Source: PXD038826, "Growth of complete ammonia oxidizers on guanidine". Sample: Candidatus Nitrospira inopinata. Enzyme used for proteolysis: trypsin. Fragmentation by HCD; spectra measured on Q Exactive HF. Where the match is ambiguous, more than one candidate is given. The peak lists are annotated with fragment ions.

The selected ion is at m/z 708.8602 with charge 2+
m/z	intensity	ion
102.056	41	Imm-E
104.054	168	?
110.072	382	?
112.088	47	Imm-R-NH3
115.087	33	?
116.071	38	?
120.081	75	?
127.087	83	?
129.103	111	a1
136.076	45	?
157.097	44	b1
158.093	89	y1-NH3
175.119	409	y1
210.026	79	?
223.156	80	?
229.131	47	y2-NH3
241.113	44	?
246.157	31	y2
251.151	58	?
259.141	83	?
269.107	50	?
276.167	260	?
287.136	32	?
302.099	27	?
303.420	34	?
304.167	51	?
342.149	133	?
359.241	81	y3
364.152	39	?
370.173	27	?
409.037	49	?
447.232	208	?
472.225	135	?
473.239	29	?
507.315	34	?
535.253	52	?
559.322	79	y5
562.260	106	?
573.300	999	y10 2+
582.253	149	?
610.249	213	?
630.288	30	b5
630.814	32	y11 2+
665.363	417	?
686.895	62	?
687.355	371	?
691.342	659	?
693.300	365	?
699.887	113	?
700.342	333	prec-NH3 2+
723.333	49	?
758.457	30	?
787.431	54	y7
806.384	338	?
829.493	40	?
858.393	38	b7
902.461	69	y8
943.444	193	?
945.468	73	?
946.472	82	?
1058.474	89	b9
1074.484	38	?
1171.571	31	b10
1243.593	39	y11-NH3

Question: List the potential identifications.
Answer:
* [Carbamyl]-LDSRDVEAELAR	high, 90%

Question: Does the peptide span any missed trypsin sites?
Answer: The peptide has 1, after R4.

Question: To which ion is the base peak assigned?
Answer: It is y10 2+ at m/z 573.300: the last 10 residues (SRDVEAELAR), charge 2+.